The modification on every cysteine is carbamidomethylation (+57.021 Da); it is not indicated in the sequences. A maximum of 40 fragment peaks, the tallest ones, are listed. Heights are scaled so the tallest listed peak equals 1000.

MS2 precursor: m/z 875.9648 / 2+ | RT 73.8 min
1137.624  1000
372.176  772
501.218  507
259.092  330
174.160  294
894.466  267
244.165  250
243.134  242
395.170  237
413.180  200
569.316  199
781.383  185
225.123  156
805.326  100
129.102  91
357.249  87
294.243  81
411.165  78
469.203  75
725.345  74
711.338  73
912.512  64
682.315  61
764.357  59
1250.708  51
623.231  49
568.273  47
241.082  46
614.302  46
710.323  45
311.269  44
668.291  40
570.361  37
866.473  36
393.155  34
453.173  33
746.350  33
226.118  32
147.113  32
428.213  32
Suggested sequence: [Acetyl]-SIEEIPQGADVNVIPK, 0.99
Modified residues: acetylation on the N-terminus
Chemical formula: C77H127N19O27
Calculated monoisotopic mass: 1749.9149 Da
Explained intensity: 67%
Bond coverage: 9 of 15
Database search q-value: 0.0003
Neutral mass: 1749.915 Da
Assigned peaks:
1137.624  1000 "y11"
372.176  772 "b3"
501.218  507 "b4"
259.092  330 "internal-EE"
174.160  294 "?"
894.466  267 "?"
244.165  250 "y2"
243.134  242 "b2"
395.170  237 "?"
413.180  200 "?"
569.316  199 "y11²⁺"
781.383  185 "?"
225.123  156 "b2-H2O"
805.326  100 "?"
129.102  91 "y1-H2O"
357.249  87 "y3"
294.243  81 "?"
411.165  78 "?"
469.203  75 "internal-PQGAD"
725.345  74 "?"
711.338  73 "?"
912.512  64 "y9"
682.315  61 "?"
764.357  59 "?"
1250.708  51 "y12"
623.231  49 "?"
568.273  47 "internal-PQGADV"
241.082  46 "internal-EE-H2O"
614.302  46 "b5"
710.323  45 "?"
311.269  44 "?"
668.291  40 "?"
570.361  37 "y5"
866.473  36 "?"
393.155  34 "?"
453.173  33 "?"
746.350  33 "?"
226.118  32 "internal-PQ"
147.113  32 "y1"
428.213  32 "internal-DVNV"

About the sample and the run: The sample was sourced from Candida albicans. Proteomic identification of proteins carried by extracellular vesicles isolated from 48-h biofilms of Candida albicans, used to study the vesicles' roles in caspofungin tolerance, biofilm detachment and proteolytic activity. The deposited run covers vesicles from strain SC5314. Recorded for this sample: strain: SC5314; material: biofilm-derived extracellular vesicles; medium: RPMI 1640 with HEPES; time: 48 h biofilm growth. Digestion enzyme: trypsin. Spectrometer: Q Exactive HF.